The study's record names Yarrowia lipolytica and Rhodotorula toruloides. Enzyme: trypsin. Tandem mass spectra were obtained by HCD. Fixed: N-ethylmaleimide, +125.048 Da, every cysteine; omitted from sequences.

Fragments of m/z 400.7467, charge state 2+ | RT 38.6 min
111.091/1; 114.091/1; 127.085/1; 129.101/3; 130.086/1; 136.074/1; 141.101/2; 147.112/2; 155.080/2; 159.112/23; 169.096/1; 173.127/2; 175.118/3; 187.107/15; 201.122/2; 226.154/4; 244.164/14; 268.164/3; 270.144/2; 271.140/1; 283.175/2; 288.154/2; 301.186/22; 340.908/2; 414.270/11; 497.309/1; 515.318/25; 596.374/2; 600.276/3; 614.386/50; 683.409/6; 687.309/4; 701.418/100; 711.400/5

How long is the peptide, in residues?
It contains 8 residues.

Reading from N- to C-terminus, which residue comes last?
Lysine, i.e. K.

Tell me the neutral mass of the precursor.
First m/z − 1.00728, then × 2: 799.479 Da.

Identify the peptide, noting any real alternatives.
VSVTLGPK, 99%

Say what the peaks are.
701.418 y7, 614.386 y6, 515.318 y5, 159.112 a2, 301.186 y3, 187.107 b2, 244.164 y2, 414.270 y4, 683.409 y7-H2O, 226.154 y2-H2O, 129.101 y1-H2O, 268.164 b3-H2O, 147.112 y1, 596.374 y6-H2O, 201.122 int VT, 270.144 int SVT-H2O, 288.154 int SVT, 173.127 int VT-CO, 155.080 int GP, 283.175 y3-H2O, 169.096 b2-H2O, 130.086 y1-NH3, 127.085 int GP-CO, 497.309 y5-H2O

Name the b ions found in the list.
b2.

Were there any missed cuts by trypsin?
Missed cleavages: none.

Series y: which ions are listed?
y1, y2, y3, y4, y5, y6 and y7.

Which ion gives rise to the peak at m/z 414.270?
The identity of the m/z 414.270 peak is y4: the last 4 residues (LGPK), charge 1+.